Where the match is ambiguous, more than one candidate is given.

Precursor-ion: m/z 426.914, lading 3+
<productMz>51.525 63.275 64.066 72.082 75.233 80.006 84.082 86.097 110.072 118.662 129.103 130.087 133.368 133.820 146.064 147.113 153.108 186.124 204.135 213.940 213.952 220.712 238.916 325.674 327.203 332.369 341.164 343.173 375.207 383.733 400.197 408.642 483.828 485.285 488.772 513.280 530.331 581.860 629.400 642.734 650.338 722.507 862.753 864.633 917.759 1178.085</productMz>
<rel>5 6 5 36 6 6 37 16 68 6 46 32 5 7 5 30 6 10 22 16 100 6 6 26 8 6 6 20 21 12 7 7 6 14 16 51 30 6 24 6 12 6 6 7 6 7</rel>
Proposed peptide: RADGIHVINVGK
Certainty: confident, 99%
Modified residues: none; Molecular formula: C55H95N19O16; Monoisotopic mass: 1277.7204 Da; Bonds covered: 8 of 11; Protein match: Small ribosomal subunit protein uS2 (RPS0, J9VYP1); Location: 44-55; Protein's organism: Cryptococcus neoformans
Annotation: 147.113 y1 | 204.135 y2 | 530.331 y5 | 629.400 y6 | 383.733 y7++ | 343.173 b3 | 400.197 b4 | 513.280 b5 | 650.338 b6 | 325.674 b6++ | 375.207 b7++ | 488.772 b9++ | 129.103 y1-H2O | 130.087 y1-NH3 | 186.124 y2-H2O | 485.285 a5 | 327.203 int VIN | 72.082 imm. V | 84.082 imm. K-NH3 | 86.097 imm. L/I | 110.072 imm. H

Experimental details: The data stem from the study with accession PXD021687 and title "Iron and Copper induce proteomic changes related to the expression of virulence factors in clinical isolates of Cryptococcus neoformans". The sample material stems from Cryptococcus neoformans VNI. Conditions of this sample: strain: clinical isolate 2807 (VNI); material: cytoplasmic protein extract of yeast cells; medium: minimal medium. Protein cleavage by trypsin. Instrument for these spectra: Q Exactive HF.